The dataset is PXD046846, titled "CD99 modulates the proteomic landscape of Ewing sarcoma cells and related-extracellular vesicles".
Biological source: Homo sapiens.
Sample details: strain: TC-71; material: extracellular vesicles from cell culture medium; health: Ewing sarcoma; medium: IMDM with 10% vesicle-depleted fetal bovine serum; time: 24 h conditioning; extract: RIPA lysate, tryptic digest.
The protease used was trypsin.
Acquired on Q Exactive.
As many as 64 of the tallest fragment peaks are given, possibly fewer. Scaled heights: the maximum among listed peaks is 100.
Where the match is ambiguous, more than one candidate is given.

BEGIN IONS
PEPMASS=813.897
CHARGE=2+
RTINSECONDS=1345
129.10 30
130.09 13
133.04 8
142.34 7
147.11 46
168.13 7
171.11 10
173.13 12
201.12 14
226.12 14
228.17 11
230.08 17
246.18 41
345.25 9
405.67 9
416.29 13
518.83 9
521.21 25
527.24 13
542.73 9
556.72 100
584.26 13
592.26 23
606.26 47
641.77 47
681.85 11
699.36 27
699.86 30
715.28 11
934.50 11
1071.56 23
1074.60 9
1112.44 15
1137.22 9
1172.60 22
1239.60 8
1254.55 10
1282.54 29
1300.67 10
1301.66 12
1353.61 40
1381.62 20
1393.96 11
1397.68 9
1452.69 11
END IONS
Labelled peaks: nothing assigned
Proposed sequence: none found